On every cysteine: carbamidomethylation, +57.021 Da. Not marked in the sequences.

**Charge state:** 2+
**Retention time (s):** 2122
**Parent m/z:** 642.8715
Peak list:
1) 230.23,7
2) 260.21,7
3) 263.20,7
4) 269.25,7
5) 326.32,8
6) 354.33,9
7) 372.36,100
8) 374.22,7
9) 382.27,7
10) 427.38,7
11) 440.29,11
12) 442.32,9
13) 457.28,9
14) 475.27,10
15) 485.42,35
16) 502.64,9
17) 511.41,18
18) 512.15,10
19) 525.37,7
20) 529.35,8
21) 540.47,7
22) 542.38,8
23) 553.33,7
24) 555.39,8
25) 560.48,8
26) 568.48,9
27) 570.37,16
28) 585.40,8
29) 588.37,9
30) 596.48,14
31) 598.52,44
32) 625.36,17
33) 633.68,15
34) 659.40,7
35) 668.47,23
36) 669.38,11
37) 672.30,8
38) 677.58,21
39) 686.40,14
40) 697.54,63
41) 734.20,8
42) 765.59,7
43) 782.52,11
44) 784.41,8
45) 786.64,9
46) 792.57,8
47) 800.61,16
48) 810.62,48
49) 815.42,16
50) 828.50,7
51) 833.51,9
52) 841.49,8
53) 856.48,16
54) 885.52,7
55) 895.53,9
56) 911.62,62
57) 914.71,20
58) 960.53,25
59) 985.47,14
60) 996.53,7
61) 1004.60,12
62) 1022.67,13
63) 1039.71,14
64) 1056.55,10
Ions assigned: 372.36 y4; 485.42 y5 +L; 598.52 y6 +L; 697.54 y7 +V; 810.62 y8 +L; 911.62 y9 +T; 1039.71 y10 +Q; 374.22 b4; 475.27 b5 +T; 588.37 b6 +L; 800.61 b8 +VL; 354.33 y4-H2O; 792.57 y8-H2O; 1022.67 y10-NH3; 457.28 b5-H2O; 570.37 b6-H2O; 782.52 b8-H2O; 895.53 b9-H2O; 659.40 a7; 885.52 a9
Best candidate: GGMQTLVLLPAGK (near certain)
Molecular formula: C57H101N15O16S
Calculated monoisotopic mass: 1283.7271 Da
Precursor error: +1.0 ppm
Backbone bonds with an ion: 7 of 12
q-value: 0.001
Neutral mass: 1283.728 Da

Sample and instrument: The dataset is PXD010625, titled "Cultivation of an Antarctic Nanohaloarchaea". Recorded for this sample: run type: fraction series; organism: Candidatus Nanohaloarchaeum antarcticus with Halorubrum lacusprofundi (enrichment co-culture); material: cells (whole cell protein extract); extract: SDS-PAGE gel slice, in-gel trypsin digest; fraction: gel slice 52-95 kDa. Peptides were produced with trypsin as the protease. Tandem mass spectra were obtained on Orbitrap Fusion Lumos. Fragments were measured at unit resolution, so match them within 0.5 m/z.